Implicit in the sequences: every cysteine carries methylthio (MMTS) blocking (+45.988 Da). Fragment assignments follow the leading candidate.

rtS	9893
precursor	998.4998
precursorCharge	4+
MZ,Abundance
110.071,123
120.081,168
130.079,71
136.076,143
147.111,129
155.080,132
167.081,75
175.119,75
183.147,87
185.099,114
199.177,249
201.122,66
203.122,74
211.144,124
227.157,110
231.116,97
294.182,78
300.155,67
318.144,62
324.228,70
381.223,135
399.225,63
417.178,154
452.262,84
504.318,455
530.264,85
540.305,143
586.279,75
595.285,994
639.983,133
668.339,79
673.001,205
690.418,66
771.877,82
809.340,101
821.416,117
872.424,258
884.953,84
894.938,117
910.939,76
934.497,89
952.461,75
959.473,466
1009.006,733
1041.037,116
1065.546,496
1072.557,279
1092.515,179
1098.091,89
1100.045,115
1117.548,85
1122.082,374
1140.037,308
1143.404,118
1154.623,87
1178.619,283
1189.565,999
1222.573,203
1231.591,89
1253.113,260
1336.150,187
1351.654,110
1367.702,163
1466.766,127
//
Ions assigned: 147.111 [y1], 381.223 [y3], 452.262 [y4], 668.339 [y6], 872.424 [y8], 1092.515 [y10], 1189.565 [y11], 595.285 [y11(2+)], 324.228 [b3], 884.953 [b17(2+)], 934.497 [b18(2+)], 1072.557 [b20(2+)], 1122.082 [b21(2+)], 1178.619 [b22(2+)], 1253.113 [b23(2+)], 586.279 [y11-H2O(2+)], 1336.150 [b25-H2O(2+)], 199.177 [a2], 155.080 [internal-PG], 183.147 [internal-IP-CO], 201.122 [internal-LS], 211.144 [internal-IP], 318.144 [internal-PGY], 540.305 [internal-PLLTD], 110.071 [imm. H], 120.081 [imm. F], 136.076 [imm. Y]
Assignment: IIPLLTDPASHGLSSEHVFEVICPSIPGYGFSEAPHK (high)
Elemental formula: C182H276N44O53S2
Theoretical neutral mass: 3989.9696 Da
Precursor mass error: +0.1 ppm
Matched intensity: 50%
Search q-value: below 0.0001
Protein: microsomal epoxide hydrolase (EPHX1, A0A8V0Z0Q9)
Location: 207-243
Species: Gallus gallus
Order taken from the database: I1-P3, L4-H17, F19-E20, P24-I26, G28-Y29, G30-F31, S32-E33, P35-H36
Probable second peptide in the scan: MVADLVENSFSISVPIFK [z=2] - 231.116 [b2], 294.182 [y2], 417.178 [b4], 504.318 [y4], 530.264 [b5], 690.418 [y6]

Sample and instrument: Sample from Gallus gallus. Recorded for this sample: strain: specific-pathogen-free White Leghorn; material: spleen; time: 4 days post-infection. The enzyme used for digestion was trypsin. Instrument for these spectra: Q Exactive.